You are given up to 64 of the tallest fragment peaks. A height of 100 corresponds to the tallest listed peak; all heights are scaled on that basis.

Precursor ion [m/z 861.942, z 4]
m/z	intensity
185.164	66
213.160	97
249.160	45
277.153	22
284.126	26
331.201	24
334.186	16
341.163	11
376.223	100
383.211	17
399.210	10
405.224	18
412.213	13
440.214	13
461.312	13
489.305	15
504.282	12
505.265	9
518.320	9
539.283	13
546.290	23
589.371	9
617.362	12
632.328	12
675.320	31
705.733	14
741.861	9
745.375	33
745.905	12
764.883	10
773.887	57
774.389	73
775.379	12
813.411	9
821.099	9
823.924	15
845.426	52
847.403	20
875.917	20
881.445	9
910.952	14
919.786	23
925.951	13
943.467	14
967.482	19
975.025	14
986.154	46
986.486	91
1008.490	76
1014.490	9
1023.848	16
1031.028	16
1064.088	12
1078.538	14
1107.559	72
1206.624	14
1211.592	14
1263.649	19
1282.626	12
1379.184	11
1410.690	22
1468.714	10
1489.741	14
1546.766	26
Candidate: VLYLGAAN(+0.98)GTTVSHVSDIVGPEGVVYAVEFSHR
Estimated probability: 0.65
Competing matches: something unlisted 0.35
Fragment assignments:
185.16 → a2
213.16 → b2
249.16 → internal-LY-CO
277.15 → internal-LY
284.13 → internal-GPE
376.22 → b3
399.21 → y3
461.31 → a4
489.31 → b4
589.37 → a6
617.36 → b6
632.33 → y11++
675.32 → y5
745.38 → y13++
764.88 → y14-H2O++
773.89 → y14++
774.39 → y6
845.43 → y7
881.45 → y25+++
919.79 → y26+++
943.47 → y27+++
986.15 → y29+++
986.49 → y29+++ isotope
1008.49 → y8
1023.85 → y30+++
1107.56 → y9
1206.62 → y10
1263.65 → y11
1379.18 → y26++
1489.74 → y13
1546.77 → y14

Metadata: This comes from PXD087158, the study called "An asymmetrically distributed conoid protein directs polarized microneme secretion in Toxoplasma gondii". The origin of the sample is Toxoplasma gondii ME49. Sample conditions: extract: streptavidin enrichment of biotinylated proteins, in-gel tryptic digest. Protein cleavage by trypsin.